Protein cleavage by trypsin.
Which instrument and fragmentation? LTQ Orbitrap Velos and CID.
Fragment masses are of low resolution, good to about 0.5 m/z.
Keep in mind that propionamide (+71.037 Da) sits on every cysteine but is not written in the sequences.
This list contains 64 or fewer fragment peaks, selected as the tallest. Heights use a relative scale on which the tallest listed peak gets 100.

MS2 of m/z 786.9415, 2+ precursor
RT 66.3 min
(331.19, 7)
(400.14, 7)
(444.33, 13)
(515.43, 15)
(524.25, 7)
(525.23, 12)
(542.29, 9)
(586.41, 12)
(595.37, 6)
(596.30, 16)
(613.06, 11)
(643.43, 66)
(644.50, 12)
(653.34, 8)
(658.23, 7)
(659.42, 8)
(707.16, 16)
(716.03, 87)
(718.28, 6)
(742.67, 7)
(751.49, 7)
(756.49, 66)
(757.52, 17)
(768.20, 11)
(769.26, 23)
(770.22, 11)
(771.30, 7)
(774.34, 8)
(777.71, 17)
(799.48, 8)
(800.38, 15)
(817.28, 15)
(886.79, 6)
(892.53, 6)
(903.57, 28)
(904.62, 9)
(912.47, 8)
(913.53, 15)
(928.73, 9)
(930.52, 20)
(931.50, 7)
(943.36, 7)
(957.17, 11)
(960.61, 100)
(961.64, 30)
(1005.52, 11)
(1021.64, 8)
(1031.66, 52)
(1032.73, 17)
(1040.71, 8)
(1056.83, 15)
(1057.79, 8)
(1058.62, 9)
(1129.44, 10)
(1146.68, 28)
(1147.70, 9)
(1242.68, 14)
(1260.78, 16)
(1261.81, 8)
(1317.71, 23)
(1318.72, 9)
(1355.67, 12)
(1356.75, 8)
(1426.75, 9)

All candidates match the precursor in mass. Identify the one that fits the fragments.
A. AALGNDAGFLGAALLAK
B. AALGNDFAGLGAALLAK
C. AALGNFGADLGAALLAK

Option A: AALGNDAGFLGAALLAK. Number of matched b and y ions: 24 for A, 21 for B and 19 for C.

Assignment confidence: 0.99
Marked peaks: 960.61 y(10), 716.03 y(15)^2+, 756.49 y(8), 643.43 y(7), 1031.66 y(11), 961.64 y(10) 13C, 903.57 y(9), 1146.68 y(12), 1317.71 y(14), 930.52 b(10), 1032.73 y(11) 13C, 757.52 y(8) 13C, 596.30 b(7)-17, 1260.78 y(13), 515.43 y(5), 817.28 b(9), 800.38 b(9)-17, 913.53 b(10)-17, 1242.68 b(14), 444.33 y(4), 525.23 b(6)-17, 586.41 y(6), 644.50 y(7) 13C, 1355.67 b(15), 1129.44 b(13), 1318.72 y(14) 13C, 904.62 y(9) 13C, 1426.75 b(16), 1058.62 b(12), 542.29 b(6), 1147.70 y(12) 13C, 653.34 b(8)-17, 1261.81 y(13) 13C, 799.48 b(9)-18, 1356.75 b(15) 13C, 912.47 b(10)-18, 659.42 y(14)^2+, 931.50 b(10) 13C, 331.19 y(3), 751.49 y(16)^2+, 524.25 b(6)-18, 595.37 b(7)-18